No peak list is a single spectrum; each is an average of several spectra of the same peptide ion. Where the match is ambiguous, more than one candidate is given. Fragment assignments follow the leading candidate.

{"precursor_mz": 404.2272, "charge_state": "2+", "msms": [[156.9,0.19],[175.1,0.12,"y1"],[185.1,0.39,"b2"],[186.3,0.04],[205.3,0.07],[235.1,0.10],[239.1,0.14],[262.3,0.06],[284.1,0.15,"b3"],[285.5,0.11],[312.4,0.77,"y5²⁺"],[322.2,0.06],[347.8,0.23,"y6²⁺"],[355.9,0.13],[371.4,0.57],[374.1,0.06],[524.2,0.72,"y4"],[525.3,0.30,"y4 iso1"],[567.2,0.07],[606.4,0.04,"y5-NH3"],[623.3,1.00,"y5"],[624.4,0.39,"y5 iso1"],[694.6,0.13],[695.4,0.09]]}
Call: LAVDPHR, 98%
Intensity explained: 70%
Backbone bonds with an ion: 4 of 6
Protein: ATP-dependent RNA helicase HrpA (hrpA, P43329)
Protein's organism: Escherichia coli

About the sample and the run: Taxonomy: Escherichia coli. Which fragmentation method? CID. Fragment m/z values are accurate only to about 0.5.